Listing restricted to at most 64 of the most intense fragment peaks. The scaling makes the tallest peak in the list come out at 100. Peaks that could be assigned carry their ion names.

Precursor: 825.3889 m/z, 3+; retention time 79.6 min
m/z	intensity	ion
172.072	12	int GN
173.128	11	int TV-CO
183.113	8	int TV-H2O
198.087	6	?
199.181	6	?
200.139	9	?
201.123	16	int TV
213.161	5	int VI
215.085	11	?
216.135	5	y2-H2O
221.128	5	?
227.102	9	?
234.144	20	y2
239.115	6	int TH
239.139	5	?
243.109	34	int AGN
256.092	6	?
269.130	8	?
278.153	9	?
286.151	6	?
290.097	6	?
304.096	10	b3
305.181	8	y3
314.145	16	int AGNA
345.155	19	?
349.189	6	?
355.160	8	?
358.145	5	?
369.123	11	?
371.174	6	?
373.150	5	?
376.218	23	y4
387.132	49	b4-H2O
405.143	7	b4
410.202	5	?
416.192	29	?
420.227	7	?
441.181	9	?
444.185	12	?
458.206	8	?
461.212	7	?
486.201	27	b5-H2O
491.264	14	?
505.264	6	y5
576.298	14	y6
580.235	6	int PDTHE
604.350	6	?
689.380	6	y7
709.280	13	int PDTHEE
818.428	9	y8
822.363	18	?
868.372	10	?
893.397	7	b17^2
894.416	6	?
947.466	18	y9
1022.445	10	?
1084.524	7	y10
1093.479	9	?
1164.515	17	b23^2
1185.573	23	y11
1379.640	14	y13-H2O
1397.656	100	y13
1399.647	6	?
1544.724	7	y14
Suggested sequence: DGMTVIAGNAFPDTHEEIAEAASK (secure)
Modifications: none
Chemical formula: C105H164N28O39S
Calculated mass: 2473.1431 Da
Share of listed intensity explained: 63%
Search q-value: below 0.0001
Protein: UDP-N-acetylmuramate--L-alanine ligase (murC, A0A0B6AM56)
Protein positions: 60-83
Taxon: Priestia megaterium

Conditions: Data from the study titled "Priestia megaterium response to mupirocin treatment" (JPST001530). Species of origin: Priestia megaterium NBRC 15308 = ATCC 14581. Sample details: strain: NBRC 15308 (ATCC 14581). The digest was prepared with trypsin. The peptides were measured on Q Exactive.